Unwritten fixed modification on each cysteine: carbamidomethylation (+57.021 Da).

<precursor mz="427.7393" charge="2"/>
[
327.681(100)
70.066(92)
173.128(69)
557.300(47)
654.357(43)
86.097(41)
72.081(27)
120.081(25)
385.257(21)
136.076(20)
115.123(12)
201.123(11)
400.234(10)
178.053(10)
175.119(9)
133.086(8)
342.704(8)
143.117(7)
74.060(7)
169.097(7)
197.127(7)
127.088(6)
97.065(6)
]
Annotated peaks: 327.681: y6²⁺; 70.066: imm(P); 173.128: a2; 557.300: y5; 654.357: y6; 86.097: imm(L/I); 385.257: y3; 201.123: b2; 175.119: y1
Best hit: SLPGDIPR
Confidence: high
Mods: none | Molecular formula: C37H63N11O12 | Share of listed intensity explained: 73% | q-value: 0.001 | Species: Amycolatopsis mediterranei | Residues whose order the peaks leave open: S1-L2, G4-D5, I6-P7

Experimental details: Organism: Amycolatopsis mediterranei S699. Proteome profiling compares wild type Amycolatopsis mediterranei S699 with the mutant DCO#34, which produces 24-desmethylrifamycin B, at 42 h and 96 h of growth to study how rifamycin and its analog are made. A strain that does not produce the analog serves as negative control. Cells lysed in SDS/DTT buffer with heat-freeze cycles and bead beating, acetone/TCA precipitation, trypsin digestion (in-solution or in-gel), nanoLC C18 reversed-phase with data-dependent MS/MS on an Orbitrap. Conditions of this sample: material: cells. Proteins were cut into peptides with trypsin. Tandem mass spectra were obtained on Q Exactive.